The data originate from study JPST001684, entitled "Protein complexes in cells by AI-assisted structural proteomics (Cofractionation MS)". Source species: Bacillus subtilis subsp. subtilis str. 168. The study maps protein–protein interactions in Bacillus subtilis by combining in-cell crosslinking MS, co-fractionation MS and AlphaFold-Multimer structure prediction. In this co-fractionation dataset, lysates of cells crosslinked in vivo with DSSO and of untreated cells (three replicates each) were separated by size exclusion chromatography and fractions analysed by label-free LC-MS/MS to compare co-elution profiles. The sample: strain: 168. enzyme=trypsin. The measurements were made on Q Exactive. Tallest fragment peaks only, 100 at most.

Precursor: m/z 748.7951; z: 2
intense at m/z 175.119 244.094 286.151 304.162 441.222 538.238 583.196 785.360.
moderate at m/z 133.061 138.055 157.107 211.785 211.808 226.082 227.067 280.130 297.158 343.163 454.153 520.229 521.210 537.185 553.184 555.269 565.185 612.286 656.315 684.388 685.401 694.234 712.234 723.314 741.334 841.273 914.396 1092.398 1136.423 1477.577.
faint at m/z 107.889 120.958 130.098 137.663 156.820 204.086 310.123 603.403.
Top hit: DQVSEEETNHER with an aluminium ion in place of three protons (+23.958 Da); the site is not settled
Match confidence: 0.90
Protein: Elongation factor Ts (tsf, P80700); Position in protein: 195-206; Organism: Bacillus subtilis; Neutral mass: 1495.576 Da
Fragment annotation:
y1-H2O	157.107
y1	175.119
b2-H2O	226.082
b2-NH3	227.067
b2	244.094
y2-H2O	286.151
y2	304.162
b3	343.163
y3	441.222
y4-NH3	538.238
y4	555.269
b5-H2O	565.185
b5	583.196
y5	656.315
b6-H2O	694.234
b6	712.234
y6	785.360
b7	841.273
y7	914.396
y9-H2O	1136.423